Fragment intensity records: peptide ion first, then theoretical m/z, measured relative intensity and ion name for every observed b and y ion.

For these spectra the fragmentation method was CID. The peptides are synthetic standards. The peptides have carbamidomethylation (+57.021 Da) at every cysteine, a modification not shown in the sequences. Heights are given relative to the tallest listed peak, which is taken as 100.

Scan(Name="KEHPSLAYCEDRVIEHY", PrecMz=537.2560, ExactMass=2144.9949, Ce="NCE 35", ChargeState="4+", mzs=[164.7570,182.0812,198.1055,231.4624,255.1414,258.1448,272.8169,281.1370,290.1479,309.4959,311.1592,319.1401,330.6712,346.6899,354.1735,362.8394,382.2085,395.2037,407.5170,408.7218,444.1959,448.1827,461.8714,463.7402,466.2352,485.5505,492.2565,523.2452,530.7565,543.7555,552.2559,561.2667,566.9471,579.2885,584.6068,608.2768,609.9613,610.7719,630.2931,655.6476,660.3351,665.7902,673.3073,692.3035,692.3726,727.8221,743.8408,763.4097,784.3641,793.3750,816.4363,827.8801,849.9171,876.4065,914.4384,926.4730,931.4632,1009.4573,1060.5059,1086.5037,1220.5365,1330.5732], intensities=[1,4,1,1,1,4,4,3,4,1,1,3,1,2,1,1,4,17,1,3,1,2,6,3,8,4,10,6,4,1,1,2,1,5,100,2,3,12,2,3,1,1,4,33,33,35,1,2,31,2,1,5,1,3,4,1,1,1,1,1,1,1], ann=["b4+++","y1","b3++","b6+++","b7+++","b2","y6+++","y4++","b5++","b8+++","y7+++","y2","y5++","b6++","y8+++","b9+++","b7++","b3","y9+++","y6++","b11+++","y3","y10+++","b8++","y7++","y11+++","b4","y12+++","y8++","b9++","y13+++","y4","b14+++","b5","y14+++","b10++","b15+++","y9++","y15+++","b16+++","y5","b11++","y16+++","y10++","b6","y11++","b12++","b7","y12++","b13++","y6","y13++","b14++","y14++","b15++","b8","y7","y16++","y8","b9","y9","b11"])

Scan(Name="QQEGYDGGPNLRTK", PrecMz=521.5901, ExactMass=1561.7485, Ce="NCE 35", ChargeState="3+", mzs=[147.1128,202.6344,248.1605,257.1244,259.1765,364.7243,386.1670,393.2350,404.2616,421.7458,479.2592,517.3456,560.7909,589.3016,631.3886,653.8229,658.3049,708.8287,717.8522,721.2787,728.4413,785.4628,842.4843], intensities=[1,1,1,1,1,2,1,3,1,32,41,2,21,100,1,45,1,1,2,2,1,1,1], ann=["y1","y3++","y2","b2","y4++","y6++","b3","y7++","y3","y8++","y9++","y4","y10++","y11++","y5","y12++","b12++","b13++","y13++","b6","y6","y7","y8"])

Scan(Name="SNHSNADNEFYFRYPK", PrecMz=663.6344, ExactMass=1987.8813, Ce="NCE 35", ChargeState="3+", mzs=[202.0822,204.1181,244.1656,282.1686,306.1302,339.1411,355.7029,407.2289,420.6652,426.1732,437.2345,485.1865,510.7687,540.2161,558.7207,563.3300,575.2900,611.2532,632.3115,640.2523,689.8250,710.3984,713.7866,725.3435,726.2802,782.3650,791.8371,825.8810,840.3231,873.3688,873.4617,894.4105,951.4319,969.3657,1020.5302,1116.4341,1149.5728,1263.6157,1279.4974,1378.6426,1426.5658,1449.6797,1563.7227], intensities=[1,1,3,1,1,5,1,4,1,3,6,3,12,2,2,6,4,5,54,12,2,17,2,8,9,28,8,100,2,29,29,48,2,8,8,4,1,1,1,1,1,1,1], ann=["b2","y3++","y2","y4++","b6++","b3","y5++","y3","b8++","b4","y6++","b9++","y7++","b5","b10++","y4","y8++","b6","y9++","b11++","y10++","y5","b12++","y11++","b7","y12++","b13++","y13++","b8","b14++","y6","y14++","y15++","b9","y7","b10","y8","y9","b11","y10","b12","y11","y12"])

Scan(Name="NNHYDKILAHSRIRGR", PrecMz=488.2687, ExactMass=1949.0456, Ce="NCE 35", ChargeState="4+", mzs=[167.7800,175.1190,194.6244,229.0931,232.1404,248.8244,251.1664,258.1173,265.1113,294.5107,318.1898,322.6248,329.2170,355.8845,357.1857,366.1520,372.7330,386.6723,388.2415,393.5791,402.8720,431.8827,436.2775,441.2625,443.2143,474.6198,476.7810,501.3256,521.6111,529.2154,533.3231,535.2749,573.6448,574.6605,589.8651,592.6519,603.8044,644.2423,647.3204,653.9125,657.4267,711.4260,725.3709,744.4587,772.3373,792.9577,859.9635,861.4872,885.4213,888.4742,918.5086,998.5054,1069.5425], intensities=[1,1,1,3,1,1,1,1,1,2,2,1,1,11,1,2,2,2,2,33,1,50,38,11,8,1,11,1,2,46,34,1,2,100,18,4,1,7,1,4,1,4,1,1,4,3,1,1,1,1,1,1,1], ann=["y4+++","y1","y3++","b2","y2","y6+++","y4++","b6+++","b4++","y7+++","y8+++","b5++","y5++","y9+++","b9+++","b3","y6++","b6++","y3","y10+++","b10+++","b11+++","y11+++","y7++","b7++","y12+++","y8++","y4","b13+++","b4","y9++","b9++","b14+++","y14+++","y10++","b15+++","b10++","b5","b11++","y11++","y5","y12++","b12++","y6","b6","y13++","b14++","y14++","b7","b15++","y15++","b8","b9"])

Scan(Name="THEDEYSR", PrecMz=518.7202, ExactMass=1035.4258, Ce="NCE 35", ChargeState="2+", mzs=[175.1190,239.1139,242.0953,262.1510,335.1456,368.1565,399.6669,425.2143,431.6643,468.1963,483.1834,554.2569,612.2260,669.2839,775.2893,798.3264,862.3214,935.3854], intensities=[2,38,1,2,1,12,1,9,1,36,12,12,7,26,2,100,2,1], ann=["y1","b2","b4++","y2","y5++","b3","y6++","y3","b7++","y7++","b4","y4","b5","y5","b6","y6","b7","y7"])

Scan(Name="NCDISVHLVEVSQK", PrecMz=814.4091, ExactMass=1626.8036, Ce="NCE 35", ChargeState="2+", mzs=[275.0808,275.1714,362.2034,390.1078,401.7371,413.6793,461.2718,470.2213,470.2665,503.1919,519.7555,519.8007,563.3168,584.2768,590.2239,590.3144,619.8588,633.8110,677.3270,677.3723,689.2923,689.3828,741.3563,757.3876,802.4669,826.3512,939.4353,939.5258,1038.5037,1038.5942,1125.6262,1167.5463,1238.7103,1266.6147,1353.6467,1353.7373,1481.7053,1513.7679], intensities=[10,10,24,32,1,2,24,7,7,12,5,5,3,7,23,23,23,17,21,21,29,29,14,35,37,16,100,100,47,47,80,31,20,45,24,24,11,1], ann=["b2","y2","y3","b3","y7++","b7++","y4","b8++","y8++","b4","b9++","y9++","y10++","b10++","b5","y5","y11++","b11++","b12++","y12++","b6","y6","b13++","y13++","y7","b7","b8","y8","b9","y9","y10","b10","y11","b11","b12","y12","b13","y13"])

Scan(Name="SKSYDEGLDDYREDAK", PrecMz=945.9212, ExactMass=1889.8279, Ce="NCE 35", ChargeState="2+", mzs=[303.1663,333.1768,466.2296,498.2195,506.2225,581.2566,618.3206,637.2646,710.2991,713.3101,715.3151,767.3206,781.3839,794.8417,837.3499,838.3577,872.8685,880.4047,896.4108,902.4052,995.4316,1011.4378,1110.4586,1124.5219,1181.5433,1310.5859,1425.6128,1429.6230,1558.6656,1588.6761,1673.6925,1675.7083,1744.7296], intensities=[3,6,8,3,13,32,6,8,11,7,13,8,60,22,58,43,16,11,41,100,33,18,32,4,30,33,5,6,2,7,39,5,3], ann=["b3","y3","b4","b9++","y8++","b5","y5","b11++","b6","y12++","b12++","b7","y6","y13++","b14++","y14++","b15++","b8","y7","y15++","b9","y8","b10","y9","y10","y11","y12","b12","b13","y13","b14","y14","b15"])

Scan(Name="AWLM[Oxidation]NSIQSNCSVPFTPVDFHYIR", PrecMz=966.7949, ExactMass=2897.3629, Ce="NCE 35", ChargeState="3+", mzs=[288.2030,371.2078,425.7140,451.2664,475.2481,518.2432,523.7745,574.2984,588.3253,632.2861,647.8326,696.3589,719.3181,735.3937,745.8932,789.4092,832.4022,850.4206,869.4245,926.4460,949.4890,960.4608,1046.5417,1047.4928,1090.5333,1134.0493,1147.5895,1161.5358,1224.5592,1294.6578,1306.0908,1321.1305,1321.5664,1391.7107,1408.5984,1490.7791,1507.6669,1577.8110,1604.7196,1737.8418,1751.7880,1852.8357], intensities=[1,3,1,4,1,1,22,12,4,3,2,100,2,8,12,6,5,10,5,12,26,1,25,11,8,4,9,8,3,4,4,22,22,25,1,15,20,2,1,1,1,2], ann=["y2","b3","y6++","y3","y7++","b4","y8++","y9++","y4","b5","y10++","y11++","b6","y5","y12++","y13++","b7","y6","y14++","y15++","y7","b8","y8","b9","y18++","y19++","y9","b10","b21++","y10","b22++","y22++","b11","y11","b12","y12","b13","y13","b14","y14","b15","b16"])

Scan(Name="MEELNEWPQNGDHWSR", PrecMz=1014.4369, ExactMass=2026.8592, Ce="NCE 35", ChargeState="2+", mzs=[390.1329,448.2303,500.2232,503.2170,548.7496,585.2892,617.2599,641.7892,700.3162,706.3105,746.3026,757.3376,763.3320,819.8740,871.3806,883.8650,884.3953,927.3810,932.3818,948.9166,999.4391,1029.4346,1096.4918,1157.4932,1271.5361,1282.5712,1328.5576,1411.6138,1443.5845,1525.6567,1580.6434,1638.7407,1766.7228,1767.7833,1853.7548], intensities=[2,4,1,1,1,13,2,2,2,1,8,8,5,7,7,1,9,1,15,1,3,1,100,1,1,29,1,7,2,5,3,1,3,3,1], ann=["b3","y3","y8++","b4","y9++","y4","b5","y10++","y5","y11++","b6","y6","y12++","y13++","y7","b14++","y14++","b15++","b7","y15++","y8","b8","y9","b9","b10","y10","b11","y11","b12","y12","b13","y13","b14","y14","b15"])

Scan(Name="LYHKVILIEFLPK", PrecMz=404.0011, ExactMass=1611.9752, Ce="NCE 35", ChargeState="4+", mzs=[122.5864,147.1128,179.1284,214.4638,244.1656,252.1585,252.6627,277.1547,317.1840,321.1921,327.5479,357.2496,370.5621,377.7342,414.2136,430.2680,434.2762,486.8101,489.6305,490.8182,500.6377,504.3181,536.3442,542.3085,555.3395,600.3917,628.8737,633.3607,641.3770,685.4158,750.4529,754.4610,867.5451,980.6292], intensities=[1,2,1,1,38,1,24,1,7,1,14,19,100,3,1,1,28,1,2,39,3,55,1,5,74,1,79,8,1,2,1,1,1,1], ann=["y2++","y1","y3++","b5+++","y2","b6+++","y4++","b2","y5++","b5++","b8+++","y3","b9+++","b6++","b3","y7++","b7++","y8++","b12+++","b8++","y12+++","y4","y9++","b4","b9++","y10++","b10++","y5","b5","b11++","y12++","b6","b7","b8"])

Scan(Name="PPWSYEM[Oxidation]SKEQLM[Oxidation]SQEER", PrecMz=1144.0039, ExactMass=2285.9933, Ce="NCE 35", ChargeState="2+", mzs=[381.1921,433.2041,468.2242,561.2627,583.2614,626.2712,631.2875,647.3088,648.2947,690.3005,760.3301,795.3301,907.3655,908.4142,910.3955,953.9115,992.4268,1036.4728,1046.9512,1056.9481,1095.4775,1122.4924,1165.5154,1251.5350,1293.6104,1379.5936,1380.6423,1492.6777,1527.6777,1639.7131,1656.7203,1726.7451,1819.7837,1854.8037,1906.8157,1983.8463], intensities=[12,22,11,7,8,6,22,4,56,18,59,46,11,30,5,14,5,74,52,2,100,30,43,31,19,22,39,10,16,12,11,4,10,2,3,12], ann=["b3","y3","b4","y4","y9++","b10++","b5","y10++","y5","b11++","b6","y6","b7","y7","y14++","y15++","b16++","y8","y16++","b17++","y17++","b9","y9","b10","y10","b11","y11","b12","y12","b13","y13","b14","y14","b15","y15","b16"])